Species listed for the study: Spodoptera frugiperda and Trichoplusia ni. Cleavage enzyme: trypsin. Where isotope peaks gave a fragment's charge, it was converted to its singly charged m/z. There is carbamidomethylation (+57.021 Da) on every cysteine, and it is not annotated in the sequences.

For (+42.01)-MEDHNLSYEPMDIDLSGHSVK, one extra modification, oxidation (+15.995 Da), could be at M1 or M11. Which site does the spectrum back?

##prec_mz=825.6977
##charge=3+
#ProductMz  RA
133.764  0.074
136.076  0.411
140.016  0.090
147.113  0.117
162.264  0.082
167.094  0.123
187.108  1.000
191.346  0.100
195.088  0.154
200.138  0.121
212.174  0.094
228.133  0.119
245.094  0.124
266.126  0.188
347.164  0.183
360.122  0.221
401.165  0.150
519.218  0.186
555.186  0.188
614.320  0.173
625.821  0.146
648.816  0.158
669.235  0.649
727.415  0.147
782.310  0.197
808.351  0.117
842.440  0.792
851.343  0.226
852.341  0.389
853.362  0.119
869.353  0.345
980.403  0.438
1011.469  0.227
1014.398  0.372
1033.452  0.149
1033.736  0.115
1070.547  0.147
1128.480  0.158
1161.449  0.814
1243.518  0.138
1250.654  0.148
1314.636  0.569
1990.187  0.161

Position of the modification: M11. Written out: (+42.01)-MEDHNLSYEPM(+15.99)DIDLSGHSVK. Localization to M11 is in line with b5 at 669.235, b9 at 1161.449 and y12 at 1314.636; localization to M1 is not.

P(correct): 99%
Fragment assignments: imm Y (136.08), y1 (147.11), int. GH-CO (167.09), int. SV (187.11), int. GH (195.09), int. NL-CO (200.14), int. NL (228.13), int. PM(+15.99) (245.09), int. PM(+15.99)D (360.12), b4 (555.19), y6 (614.32), y12-H2O 2+ (648.82), b5 (669.24), y7 (727.42), b6 (782.31), y8 (842.44), b7-H2O (851.34), b7 (869.35), b8-H2O (1014.40), y10 (1070.55), b9 (1161.45), y12 (1314.64)